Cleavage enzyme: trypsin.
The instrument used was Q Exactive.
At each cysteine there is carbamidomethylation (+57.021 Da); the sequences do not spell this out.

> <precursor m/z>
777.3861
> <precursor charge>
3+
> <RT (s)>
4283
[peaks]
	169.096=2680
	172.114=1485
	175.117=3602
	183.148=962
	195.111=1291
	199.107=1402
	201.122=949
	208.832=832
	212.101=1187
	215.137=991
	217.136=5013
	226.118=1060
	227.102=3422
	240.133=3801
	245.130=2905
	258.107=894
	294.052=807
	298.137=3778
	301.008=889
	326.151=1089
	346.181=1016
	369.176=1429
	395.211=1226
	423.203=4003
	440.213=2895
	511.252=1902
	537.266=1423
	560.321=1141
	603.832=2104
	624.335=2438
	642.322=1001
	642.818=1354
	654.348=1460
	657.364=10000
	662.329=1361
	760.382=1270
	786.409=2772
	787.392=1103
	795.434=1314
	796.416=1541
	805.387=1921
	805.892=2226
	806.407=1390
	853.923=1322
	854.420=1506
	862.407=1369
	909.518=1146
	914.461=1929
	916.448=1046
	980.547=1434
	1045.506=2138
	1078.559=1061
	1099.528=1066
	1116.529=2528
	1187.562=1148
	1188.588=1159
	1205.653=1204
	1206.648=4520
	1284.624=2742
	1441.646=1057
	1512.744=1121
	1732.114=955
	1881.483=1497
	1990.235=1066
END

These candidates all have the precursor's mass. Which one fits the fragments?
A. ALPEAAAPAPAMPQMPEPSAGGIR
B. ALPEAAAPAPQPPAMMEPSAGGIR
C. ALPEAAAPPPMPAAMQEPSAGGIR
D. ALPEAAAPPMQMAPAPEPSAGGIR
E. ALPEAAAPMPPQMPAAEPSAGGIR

Select C (ALPEAAAPPPMPAAMQEPSAGGIR). Matched b and y fragment ions: 8 for A, 7 for B, 14 for C, 8 for D and 9 for E.

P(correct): 0.99
Fragment annotation: 175.117 is y1, 240.133 is int(AAP), 298.137 is int(PEA), 326.151 is int(PPM), 369.176 is int(PEAA), 423.203 is int(PPPM), 440.213 is int(PEAAA), 537.266 is int(PEAAAP), 560.321 is y6, 624.335 is b7, 642.818 is y13++, 657.364 is y7, 786.409 is y8, 805.387 is y16++, 805.892 is y16++ isotope, 853.923 is y17++, 854.420 is y17++ isotope, 914.461 is y9, 916.448 is y19-NH3++, 1045.506 is y10, 1099.528 is y11-NH3, 1116.529 is y11, 1187.562 is y12, 1284.624 is y13, 1512.744 is y15